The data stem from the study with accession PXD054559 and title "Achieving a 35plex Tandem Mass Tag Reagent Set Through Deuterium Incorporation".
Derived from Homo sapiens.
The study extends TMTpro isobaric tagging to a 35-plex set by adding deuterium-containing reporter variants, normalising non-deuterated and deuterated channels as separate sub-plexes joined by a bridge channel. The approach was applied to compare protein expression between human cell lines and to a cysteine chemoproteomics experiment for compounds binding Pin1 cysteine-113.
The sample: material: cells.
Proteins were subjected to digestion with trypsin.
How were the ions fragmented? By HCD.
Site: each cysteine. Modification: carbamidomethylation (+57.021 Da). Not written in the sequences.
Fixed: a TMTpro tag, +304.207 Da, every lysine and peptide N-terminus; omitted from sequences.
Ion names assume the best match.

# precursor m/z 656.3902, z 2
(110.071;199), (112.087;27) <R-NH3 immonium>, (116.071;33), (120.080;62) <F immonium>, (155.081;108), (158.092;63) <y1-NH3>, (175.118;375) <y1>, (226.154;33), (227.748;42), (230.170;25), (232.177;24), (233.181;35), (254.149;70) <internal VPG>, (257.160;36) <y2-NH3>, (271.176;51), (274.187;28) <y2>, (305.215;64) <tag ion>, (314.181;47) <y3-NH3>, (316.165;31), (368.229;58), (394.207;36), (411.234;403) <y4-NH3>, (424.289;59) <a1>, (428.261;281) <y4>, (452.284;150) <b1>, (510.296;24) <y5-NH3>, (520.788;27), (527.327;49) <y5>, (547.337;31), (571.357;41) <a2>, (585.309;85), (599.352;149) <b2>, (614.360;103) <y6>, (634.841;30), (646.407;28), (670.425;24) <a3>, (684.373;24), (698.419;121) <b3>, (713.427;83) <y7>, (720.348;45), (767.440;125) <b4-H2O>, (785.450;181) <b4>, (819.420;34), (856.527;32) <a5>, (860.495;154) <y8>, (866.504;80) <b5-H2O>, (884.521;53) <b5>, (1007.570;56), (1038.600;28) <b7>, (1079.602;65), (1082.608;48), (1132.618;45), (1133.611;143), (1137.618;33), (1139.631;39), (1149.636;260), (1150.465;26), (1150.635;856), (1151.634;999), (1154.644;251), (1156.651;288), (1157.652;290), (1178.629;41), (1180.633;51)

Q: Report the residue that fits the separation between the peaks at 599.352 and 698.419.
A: That is a gap of 99.067, so it matches valine (V) (residue mass 99.068).

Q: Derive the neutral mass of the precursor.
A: Mass (neutral) 1310.766 Da, computed as (m/z − 1.00728) × 2.

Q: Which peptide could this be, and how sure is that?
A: FFVSVPGVR (0.99)

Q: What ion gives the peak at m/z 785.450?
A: m/z 785.450 represents b4, namely the first 4 residues (FFVS), charge 1+.

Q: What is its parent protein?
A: Zinc finger protein 669 (ZNF669, Q96BR6), residues 230 to 238.